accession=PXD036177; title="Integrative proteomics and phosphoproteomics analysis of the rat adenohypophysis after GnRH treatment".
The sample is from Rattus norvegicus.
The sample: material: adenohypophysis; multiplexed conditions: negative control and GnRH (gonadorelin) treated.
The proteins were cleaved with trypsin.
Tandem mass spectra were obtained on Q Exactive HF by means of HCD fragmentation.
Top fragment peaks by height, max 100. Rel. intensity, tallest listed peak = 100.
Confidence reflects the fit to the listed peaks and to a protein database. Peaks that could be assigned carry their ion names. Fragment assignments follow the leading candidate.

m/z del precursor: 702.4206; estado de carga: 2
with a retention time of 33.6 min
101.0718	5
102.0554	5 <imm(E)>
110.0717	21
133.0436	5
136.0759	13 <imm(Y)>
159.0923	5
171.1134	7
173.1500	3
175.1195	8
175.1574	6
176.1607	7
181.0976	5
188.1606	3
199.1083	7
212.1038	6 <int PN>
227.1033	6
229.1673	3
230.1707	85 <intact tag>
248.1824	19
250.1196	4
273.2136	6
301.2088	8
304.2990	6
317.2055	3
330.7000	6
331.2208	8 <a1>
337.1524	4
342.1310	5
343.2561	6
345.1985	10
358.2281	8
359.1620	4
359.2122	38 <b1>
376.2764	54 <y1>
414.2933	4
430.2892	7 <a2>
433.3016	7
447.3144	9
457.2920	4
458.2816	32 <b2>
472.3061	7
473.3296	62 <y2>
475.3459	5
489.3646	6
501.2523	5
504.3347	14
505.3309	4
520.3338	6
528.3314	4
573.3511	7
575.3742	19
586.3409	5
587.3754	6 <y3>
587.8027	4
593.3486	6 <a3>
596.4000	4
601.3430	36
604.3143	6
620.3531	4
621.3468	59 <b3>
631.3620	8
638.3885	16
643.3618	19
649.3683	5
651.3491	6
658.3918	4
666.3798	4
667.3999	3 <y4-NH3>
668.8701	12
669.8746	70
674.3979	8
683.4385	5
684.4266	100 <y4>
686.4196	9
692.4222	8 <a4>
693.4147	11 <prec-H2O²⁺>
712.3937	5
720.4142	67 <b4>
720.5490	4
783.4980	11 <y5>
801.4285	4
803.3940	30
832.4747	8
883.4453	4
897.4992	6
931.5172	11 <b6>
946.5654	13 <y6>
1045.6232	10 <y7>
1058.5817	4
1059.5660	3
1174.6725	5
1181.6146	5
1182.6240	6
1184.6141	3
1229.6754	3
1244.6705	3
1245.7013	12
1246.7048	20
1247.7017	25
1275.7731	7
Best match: [TMT6plex]-EVYVPNPK[TMT6plex] (confidence 99%)
Formula: C60[13C]8H108N12[15N]2O17 | Calculated mass: 1402.8226 Da | Precursor error: +2.9 ppm | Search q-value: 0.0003 | Stretches of unproven order: none